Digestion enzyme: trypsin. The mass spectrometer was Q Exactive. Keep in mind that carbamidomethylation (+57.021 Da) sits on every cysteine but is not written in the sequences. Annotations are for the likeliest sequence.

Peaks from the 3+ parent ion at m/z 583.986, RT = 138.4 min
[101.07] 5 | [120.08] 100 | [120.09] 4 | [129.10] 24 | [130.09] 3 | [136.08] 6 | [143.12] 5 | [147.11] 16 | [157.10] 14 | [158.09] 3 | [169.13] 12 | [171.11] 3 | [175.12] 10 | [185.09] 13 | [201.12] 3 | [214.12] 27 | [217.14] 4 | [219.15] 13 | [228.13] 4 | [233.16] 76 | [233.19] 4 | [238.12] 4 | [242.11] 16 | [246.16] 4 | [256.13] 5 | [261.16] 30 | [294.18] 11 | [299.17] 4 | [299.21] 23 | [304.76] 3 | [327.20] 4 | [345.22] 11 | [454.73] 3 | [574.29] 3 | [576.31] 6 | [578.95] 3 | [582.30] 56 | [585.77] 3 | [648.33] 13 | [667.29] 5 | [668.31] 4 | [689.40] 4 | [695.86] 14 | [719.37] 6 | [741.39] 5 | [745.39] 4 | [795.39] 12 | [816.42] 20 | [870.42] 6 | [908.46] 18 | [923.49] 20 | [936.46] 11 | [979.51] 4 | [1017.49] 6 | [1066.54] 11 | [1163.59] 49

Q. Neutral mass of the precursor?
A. Result 1748.936 Da; calc: (m/z − 1.00728) × 3.

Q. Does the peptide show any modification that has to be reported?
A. Modifications to report: none.

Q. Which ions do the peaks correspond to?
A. 147.11 = y1, 294.18 = y2, 667.29 = y5, 795.39 = y6, 908.46 = y7, 979.51 = y8, 1066.54 = y9, 1163.59 = y10, 582.30 = y10²⁺, 695.86 = y13²⁺, 745.39 = y14²⁺, 261.16 = b2, 129.10 = y1-H2O, 130.09 = y1-NH3, 233.16 = a2, 143.12 = int. GL-CO, 157.10 = int. VG, 171.11 = int. GL, 185.09 = int. PS, 214.12 = int. VGG, 228.13 = int. GGL, 238.12 = int. PSA-H2O, 256.13 = int. PSA, 327.20 = int. VGGL, 120.08 = immonium F

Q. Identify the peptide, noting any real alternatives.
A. IFVGGLPSALKEDEFK
Posterior probability: 99%

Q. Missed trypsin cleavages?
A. 1, after K11.